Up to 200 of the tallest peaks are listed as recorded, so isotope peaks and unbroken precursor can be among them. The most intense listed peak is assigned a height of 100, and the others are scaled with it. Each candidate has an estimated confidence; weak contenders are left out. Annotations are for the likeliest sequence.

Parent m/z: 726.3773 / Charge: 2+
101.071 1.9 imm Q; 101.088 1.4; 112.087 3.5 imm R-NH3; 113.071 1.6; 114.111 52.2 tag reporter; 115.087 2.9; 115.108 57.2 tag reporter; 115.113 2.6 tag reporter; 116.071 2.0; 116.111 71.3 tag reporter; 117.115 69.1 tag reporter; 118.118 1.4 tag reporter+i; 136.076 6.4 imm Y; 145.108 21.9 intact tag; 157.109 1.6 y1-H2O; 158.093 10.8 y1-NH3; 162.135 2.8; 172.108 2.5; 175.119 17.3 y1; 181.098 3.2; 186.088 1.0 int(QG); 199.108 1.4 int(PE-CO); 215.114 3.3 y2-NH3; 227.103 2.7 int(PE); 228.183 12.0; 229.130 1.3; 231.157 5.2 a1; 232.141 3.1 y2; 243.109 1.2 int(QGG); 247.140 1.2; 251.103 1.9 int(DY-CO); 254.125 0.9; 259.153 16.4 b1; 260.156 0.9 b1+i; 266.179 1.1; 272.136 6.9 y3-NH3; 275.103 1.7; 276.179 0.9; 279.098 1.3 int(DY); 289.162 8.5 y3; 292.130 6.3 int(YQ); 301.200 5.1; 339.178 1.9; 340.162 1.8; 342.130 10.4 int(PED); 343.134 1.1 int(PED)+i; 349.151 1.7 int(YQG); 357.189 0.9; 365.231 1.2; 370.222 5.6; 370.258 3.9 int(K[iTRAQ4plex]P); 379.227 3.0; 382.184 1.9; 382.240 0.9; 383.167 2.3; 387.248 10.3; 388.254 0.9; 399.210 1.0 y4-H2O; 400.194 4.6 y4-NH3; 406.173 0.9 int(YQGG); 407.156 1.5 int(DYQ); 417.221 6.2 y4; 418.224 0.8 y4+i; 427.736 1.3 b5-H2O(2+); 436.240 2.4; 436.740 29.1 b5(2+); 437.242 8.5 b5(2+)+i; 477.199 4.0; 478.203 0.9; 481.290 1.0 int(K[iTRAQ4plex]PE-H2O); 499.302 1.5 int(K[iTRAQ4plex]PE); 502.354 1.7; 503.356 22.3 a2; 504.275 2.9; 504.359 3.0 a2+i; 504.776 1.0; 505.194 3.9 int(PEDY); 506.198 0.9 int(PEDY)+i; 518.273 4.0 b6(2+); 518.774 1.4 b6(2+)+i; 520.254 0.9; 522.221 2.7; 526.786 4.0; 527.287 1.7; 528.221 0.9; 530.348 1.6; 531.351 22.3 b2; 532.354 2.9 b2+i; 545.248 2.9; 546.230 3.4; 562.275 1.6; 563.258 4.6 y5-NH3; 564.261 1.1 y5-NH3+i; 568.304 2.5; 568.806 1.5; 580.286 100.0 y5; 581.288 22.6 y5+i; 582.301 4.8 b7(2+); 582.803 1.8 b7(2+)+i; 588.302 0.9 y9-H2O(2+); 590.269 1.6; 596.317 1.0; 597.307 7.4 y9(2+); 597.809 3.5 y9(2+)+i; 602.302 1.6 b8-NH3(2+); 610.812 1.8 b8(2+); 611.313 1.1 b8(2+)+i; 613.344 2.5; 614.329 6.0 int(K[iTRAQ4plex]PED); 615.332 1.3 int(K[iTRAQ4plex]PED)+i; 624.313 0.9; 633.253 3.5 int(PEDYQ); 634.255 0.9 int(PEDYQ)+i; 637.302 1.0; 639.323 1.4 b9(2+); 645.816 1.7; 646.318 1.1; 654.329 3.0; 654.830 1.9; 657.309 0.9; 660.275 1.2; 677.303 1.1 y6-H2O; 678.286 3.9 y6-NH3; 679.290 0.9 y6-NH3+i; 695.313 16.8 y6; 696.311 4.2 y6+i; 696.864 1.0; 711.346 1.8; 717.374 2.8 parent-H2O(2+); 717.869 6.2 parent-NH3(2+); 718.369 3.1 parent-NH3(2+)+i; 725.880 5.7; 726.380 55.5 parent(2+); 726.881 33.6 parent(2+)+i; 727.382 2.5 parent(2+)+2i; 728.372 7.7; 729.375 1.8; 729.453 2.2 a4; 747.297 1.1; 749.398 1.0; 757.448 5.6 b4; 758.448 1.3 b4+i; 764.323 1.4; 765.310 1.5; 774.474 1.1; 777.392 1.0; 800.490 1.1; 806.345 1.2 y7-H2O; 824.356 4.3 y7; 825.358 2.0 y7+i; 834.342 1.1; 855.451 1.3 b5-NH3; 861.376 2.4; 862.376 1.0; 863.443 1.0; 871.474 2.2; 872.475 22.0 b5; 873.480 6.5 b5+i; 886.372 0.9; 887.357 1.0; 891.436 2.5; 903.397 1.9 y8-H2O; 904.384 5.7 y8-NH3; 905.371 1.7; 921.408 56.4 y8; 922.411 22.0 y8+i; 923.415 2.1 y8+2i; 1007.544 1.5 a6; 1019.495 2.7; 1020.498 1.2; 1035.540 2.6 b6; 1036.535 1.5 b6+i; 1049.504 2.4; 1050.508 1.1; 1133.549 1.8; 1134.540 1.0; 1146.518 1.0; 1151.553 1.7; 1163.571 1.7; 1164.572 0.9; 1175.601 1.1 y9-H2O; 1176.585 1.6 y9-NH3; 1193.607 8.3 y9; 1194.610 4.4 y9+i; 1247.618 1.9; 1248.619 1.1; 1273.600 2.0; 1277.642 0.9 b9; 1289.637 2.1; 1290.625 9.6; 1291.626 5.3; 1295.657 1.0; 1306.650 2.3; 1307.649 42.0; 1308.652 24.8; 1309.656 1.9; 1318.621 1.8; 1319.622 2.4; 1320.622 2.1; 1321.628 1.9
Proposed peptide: [iTRAQ4plex]-NK[iTRAQ4plex]PEDYQGGR
Estimated confidence: confident
Precursor error: -0.5 ppm | Share of listed intensity explained: 77% | Backbone bonds with an ion: 9 of 9 | Protein match: Protein disulfide-isomerase A6 (Pdia6, Q922R8) | Protein positions: 109-118 | Organism: Mus musculus | Measured neutral mass: 1450.740 Da | Order taken from the database: none

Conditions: Organism(s): Mus musculus. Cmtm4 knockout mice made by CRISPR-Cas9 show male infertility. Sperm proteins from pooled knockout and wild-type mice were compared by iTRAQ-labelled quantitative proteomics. Conditions of this sample: material: sperm; itraq mix: Cmtm4 knockout and wild type. enzyme=trypsin. These spectra were measured on Q Exactive.